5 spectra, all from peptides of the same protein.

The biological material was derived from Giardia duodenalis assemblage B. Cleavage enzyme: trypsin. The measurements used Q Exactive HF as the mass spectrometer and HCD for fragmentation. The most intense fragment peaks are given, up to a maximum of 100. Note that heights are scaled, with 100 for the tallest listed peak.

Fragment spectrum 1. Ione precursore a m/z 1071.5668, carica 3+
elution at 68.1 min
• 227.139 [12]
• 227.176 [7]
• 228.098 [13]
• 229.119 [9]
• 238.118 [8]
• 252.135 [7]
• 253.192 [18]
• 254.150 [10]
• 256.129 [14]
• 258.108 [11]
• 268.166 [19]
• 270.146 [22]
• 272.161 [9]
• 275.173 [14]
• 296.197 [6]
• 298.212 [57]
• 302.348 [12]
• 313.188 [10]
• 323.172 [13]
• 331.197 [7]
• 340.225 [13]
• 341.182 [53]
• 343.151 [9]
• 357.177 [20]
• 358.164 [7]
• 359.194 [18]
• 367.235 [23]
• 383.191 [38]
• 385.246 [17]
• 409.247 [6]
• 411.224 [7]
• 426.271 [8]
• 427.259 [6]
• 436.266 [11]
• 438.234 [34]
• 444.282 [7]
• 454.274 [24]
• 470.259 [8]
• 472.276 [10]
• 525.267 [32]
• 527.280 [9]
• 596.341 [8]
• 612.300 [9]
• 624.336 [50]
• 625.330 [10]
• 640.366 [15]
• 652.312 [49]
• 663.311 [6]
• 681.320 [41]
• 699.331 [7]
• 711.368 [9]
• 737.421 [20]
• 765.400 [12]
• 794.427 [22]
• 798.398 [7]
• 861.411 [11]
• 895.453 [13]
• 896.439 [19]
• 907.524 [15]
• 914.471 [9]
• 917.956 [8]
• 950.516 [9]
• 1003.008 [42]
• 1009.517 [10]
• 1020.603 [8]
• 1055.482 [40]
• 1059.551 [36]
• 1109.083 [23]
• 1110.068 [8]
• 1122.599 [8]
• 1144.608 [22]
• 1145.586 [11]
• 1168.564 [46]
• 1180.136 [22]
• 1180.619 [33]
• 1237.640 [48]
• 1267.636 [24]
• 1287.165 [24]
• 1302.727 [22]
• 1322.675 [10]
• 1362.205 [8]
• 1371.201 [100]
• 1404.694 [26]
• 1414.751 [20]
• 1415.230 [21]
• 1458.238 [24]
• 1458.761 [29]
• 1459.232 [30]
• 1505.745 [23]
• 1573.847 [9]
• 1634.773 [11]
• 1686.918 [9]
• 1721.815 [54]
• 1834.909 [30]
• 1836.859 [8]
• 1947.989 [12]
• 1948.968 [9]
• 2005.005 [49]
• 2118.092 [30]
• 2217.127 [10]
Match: ALLSSPAVDAAVIGLISETHVIC[Carbamidomethyl]TLGGEYGAK
P(correct): 0.99
Peaks accounted for:
1371.20	y27(2+)
298.21	b3
1721.82	y16
2005.01	y19
1237.64	y24(2+)
1168.56	y11
1003.01	y19(2+)
681.32	y7
1055.48	y10
383.19	PAVD internal
1059.55	y20(2+)
438.23	y4
525.27	PAVDAA internal
2118.09	y20
1834.91	y17
1404.69	y13
1267.64	y12
1458.24	y29(2+)
1287.17	y25(2+)
367.24	b4-18
1505.75	y14
1109.08	y21(2+)
1144.61	y22(2+)
1180.14	y23(2+)
357.18	AVDA internal
268.17	PAV internal
385.25	b4
640.37	b7
275.17	y3
256.13	SPA internal
895.45	y9
1947.99	y18
861.41	y16(2+)
1634.77	y15
258.11	DAA internal
254.15	TLG-18 internal
1322.68	y26(2+)
472.28	b5
272.16	TLG internal
1362.21	y27-18(2+)
917.96	y17(2+)
238.12	SPA-18 internal
444.28	a5
227.18	LL internal
663.31	y7-18

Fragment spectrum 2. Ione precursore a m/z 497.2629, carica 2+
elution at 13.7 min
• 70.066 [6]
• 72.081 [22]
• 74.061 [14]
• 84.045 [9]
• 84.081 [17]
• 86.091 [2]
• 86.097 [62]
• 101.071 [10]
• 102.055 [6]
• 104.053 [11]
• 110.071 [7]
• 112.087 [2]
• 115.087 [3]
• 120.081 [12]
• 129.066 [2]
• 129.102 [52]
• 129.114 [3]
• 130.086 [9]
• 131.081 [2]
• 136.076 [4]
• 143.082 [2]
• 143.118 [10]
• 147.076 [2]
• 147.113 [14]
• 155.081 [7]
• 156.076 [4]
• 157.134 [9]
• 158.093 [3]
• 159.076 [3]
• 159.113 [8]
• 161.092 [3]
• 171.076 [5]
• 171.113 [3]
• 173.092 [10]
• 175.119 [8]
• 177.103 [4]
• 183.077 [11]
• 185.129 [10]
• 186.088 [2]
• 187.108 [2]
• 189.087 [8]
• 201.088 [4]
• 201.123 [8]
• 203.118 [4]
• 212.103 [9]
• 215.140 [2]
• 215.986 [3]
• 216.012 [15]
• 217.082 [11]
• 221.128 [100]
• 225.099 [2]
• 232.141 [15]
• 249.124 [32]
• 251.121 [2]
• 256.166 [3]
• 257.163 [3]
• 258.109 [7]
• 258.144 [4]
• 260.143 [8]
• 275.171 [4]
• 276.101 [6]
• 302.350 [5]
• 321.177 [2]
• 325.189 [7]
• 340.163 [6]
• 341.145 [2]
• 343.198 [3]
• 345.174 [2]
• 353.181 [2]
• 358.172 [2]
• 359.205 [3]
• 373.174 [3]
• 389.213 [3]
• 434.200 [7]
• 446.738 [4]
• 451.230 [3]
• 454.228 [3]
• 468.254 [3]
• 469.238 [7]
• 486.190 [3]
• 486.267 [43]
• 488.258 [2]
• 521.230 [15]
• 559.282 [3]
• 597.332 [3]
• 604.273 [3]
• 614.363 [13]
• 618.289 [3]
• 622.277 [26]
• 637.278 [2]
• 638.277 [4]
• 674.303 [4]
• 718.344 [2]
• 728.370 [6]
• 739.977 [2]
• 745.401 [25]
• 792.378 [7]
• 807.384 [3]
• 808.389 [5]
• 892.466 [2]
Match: TFMKPNQK
P(correct): 0.99
Peaks accounted for:
221.13	a2
129.10	y1-18
486.27	y4
249.12	b2
745.40	y6
84.08	immonium K-17
147.11	y1
74.06	a1
614.36	y5
120.08	immonium F
104.05	immonium M
101.07	immonium Q
84.05	immonium Q-17
130.09	y1-17
469.24	y4-17
70.07	immonium P
340.16	PNQ internal
728.37	y6-17
446.74	y7(2+)
258.14	y2-17
275.17	y2
257.16	y2-18
468.25	y4-18
389.21	y3
597.33	y5-17
488.26	prec-18(2+)
892.47	y7
Likely co-fragmented peptide: LAAVNSDSSK, charge 2, m/z 496.26; its peaks: b2 185.13, b3 256.17, y3 321.18, y6 637.28, y8 807.38

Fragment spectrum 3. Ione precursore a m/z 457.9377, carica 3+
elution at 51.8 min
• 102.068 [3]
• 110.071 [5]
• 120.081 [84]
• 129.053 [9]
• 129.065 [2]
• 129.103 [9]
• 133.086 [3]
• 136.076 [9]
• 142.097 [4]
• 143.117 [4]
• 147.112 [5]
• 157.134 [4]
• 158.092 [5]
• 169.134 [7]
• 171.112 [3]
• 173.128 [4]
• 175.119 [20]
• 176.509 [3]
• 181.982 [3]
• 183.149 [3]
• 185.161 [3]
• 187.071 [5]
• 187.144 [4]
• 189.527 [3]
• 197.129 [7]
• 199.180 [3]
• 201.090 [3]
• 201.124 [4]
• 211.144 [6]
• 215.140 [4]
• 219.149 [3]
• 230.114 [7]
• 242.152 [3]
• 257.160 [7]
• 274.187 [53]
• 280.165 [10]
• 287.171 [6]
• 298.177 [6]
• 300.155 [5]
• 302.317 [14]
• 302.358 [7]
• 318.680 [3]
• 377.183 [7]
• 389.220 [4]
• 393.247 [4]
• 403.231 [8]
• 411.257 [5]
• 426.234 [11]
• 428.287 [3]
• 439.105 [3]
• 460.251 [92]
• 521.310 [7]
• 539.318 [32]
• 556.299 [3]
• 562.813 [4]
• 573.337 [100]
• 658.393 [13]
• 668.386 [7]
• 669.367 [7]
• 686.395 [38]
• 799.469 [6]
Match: LPVTQFLLGEVR
P(correct): 0.99
Peaks accounted for:
573.34	y5
460.25	y4
120.08	immonium F
274.19	y2
539.32	b5
175.12	y1
426.23	PVTQ internal
280.17	PVT-18 internal
403.23	y3
230.11	TQ internal
169.13	PV-28 internal
377.18	TQF internal
197.13	PV internal
521.31	b5-18
669.37	b6-17
257.16	y2-17
298.18	PVT internal
799.47	b7
211.14	b2
287.17	y5(2+)
187.07	GE internal
300.16	LGE internal
411.26	b4
158.09	y1-17
201.12	VT internal
143.12	LG-28 internal
173.13	VT-28 internal
393.25	b4-18
389.22	QFL internal
183.15	a2
171.11	LG internal

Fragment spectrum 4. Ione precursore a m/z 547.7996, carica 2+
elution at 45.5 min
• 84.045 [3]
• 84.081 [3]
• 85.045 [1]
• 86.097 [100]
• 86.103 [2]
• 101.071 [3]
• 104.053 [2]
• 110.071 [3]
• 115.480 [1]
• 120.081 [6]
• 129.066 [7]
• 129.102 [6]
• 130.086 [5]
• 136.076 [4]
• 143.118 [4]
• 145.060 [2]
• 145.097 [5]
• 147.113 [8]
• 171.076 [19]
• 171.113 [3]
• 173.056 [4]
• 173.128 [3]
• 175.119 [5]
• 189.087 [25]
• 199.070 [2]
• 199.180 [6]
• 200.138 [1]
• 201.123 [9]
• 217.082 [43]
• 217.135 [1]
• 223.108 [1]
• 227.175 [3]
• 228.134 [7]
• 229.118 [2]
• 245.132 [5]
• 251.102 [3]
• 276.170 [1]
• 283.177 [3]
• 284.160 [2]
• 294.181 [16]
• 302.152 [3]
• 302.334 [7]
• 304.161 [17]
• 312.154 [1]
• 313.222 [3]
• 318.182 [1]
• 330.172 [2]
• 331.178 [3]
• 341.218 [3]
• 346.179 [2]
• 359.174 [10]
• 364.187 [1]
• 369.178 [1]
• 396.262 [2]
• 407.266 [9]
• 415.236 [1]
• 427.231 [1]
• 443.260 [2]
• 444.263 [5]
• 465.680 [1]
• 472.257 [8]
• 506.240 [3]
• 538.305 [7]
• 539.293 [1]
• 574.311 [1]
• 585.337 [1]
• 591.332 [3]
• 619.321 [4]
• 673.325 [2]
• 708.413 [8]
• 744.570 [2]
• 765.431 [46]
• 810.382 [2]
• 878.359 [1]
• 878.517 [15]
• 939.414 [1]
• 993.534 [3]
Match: TDIGGIMLFK
P(correct): 0.99
Peaks accounted for:
86.10	immonium L/I
765.43	y7
217.08	b2
189.09	a2
294.18	y2
878.52	y8
359.17	GGIM internal
201.12	DI-28 internal
407.27	y3
147.11	y1
708.41	y6
538.31	y4
228.13	IGG internal
120.08	immonium F
129.10	y1-18
130.09	y1-17
245.13	IM internal
143.12	IG-28 internal
171.11	IG internal
84.08	immonium K-17
341.22	IGGI internal
993.53	y9
302.15	GIM internal
104.05	immonium M
229.12	DI internal
199.07	b2-18
217.14	IM-28 internal
312.15	b3-18
415.24	GIML internal
369.18	b4-18
276.17	y2-18

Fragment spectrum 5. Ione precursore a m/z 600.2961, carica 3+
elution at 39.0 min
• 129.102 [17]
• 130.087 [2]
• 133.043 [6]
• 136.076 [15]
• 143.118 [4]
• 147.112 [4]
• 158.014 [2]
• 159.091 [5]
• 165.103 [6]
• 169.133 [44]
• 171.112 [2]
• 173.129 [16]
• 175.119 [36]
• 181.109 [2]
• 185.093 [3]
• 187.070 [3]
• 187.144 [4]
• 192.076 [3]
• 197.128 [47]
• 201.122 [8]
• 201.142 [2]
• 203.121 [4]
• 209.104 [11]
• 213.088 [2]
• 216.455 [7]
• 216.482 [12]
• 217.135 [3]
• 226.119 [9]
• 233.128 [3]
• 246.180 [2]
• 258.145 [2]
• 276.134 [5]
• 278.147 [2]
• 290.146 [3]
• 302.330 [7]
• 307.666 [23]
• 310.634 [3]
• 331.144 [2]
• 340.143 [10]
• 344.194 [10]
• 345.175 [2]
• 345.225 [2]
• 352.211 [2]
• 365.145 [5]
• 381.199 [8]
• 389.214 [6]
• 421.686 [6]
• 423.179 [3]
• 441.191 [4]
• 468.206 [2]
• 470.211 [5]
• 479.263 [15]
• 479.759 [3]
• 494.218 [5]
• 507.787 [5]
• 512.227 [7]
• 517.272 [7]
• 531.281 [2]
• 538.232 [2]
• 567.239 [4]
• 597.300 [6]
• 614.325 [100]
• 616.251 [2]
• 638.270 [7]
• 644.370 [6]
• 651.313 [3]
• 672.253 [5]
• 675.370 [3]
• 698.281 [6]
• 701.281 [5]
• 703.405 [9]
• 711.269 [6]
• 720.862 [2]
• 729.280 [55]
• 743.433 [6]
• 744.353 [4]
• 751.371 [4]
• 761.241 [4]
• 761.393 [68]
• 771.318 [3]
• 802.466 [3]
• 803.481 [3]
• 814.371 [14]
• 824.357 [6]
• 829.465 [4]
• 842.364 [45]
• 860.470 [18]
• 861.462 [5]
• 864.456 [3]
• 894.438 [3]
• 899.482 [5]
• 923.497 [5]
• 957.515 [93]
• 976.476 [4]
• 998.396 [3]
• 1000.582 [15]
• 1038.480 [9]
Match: AHMTAC[Carbamidomethyl]GLPVFPQVDR
P(correct): 0.99
Peaks accounted for:
614.33	y5
957.52	y8
761.39	y6
729.28	b7
197.13	PV internal
842.36	b8
169.13	PV-28 internal
175.12	y1
307.67	y5(2+)
860.47	y7
479.26	y8(2+)
814.37	a8
209.10	b2
340.14	b3
344.19	PVF internal
226.12	PQ internal
1038.48	b10
381.20	y6(2+)
517.27	y4
512.23	b5
133.04	immonium C(cam)
711.27	b7-18
389.21	y3
421.69	b8(2+)
597.30	y5-17
824.36	b8-18
672.25	b6
494.22	b5-18
365.15	b7(2+)
701.28	a7
470.21	b9(2+)
143.12	GL-28 internal
441.19	b4
290.15	y2
423.18	b4-18
171.11	GL internal
331.14	C[Carbamidomethyl]GL internal
181.11	a2

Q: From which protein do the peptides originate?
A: ATP-dependent carboxylate-amine ligase/ ATP-grasp domain protein (QR46_2920, A0A132NSM3).

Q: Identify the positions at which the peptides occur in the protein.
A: TFMKPNQK (97-104), TDIGGIMLFK (118-127), LPVTQFLLGEVR (229-240), ALLSSPAVDAAVIGLISETHVICTLGGEYGAK (817-848), AHMTACGLPVFPQVDR (892-907).

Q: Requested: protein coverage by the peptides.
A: The peptides include 78 of the 930 residues of the protein (8%).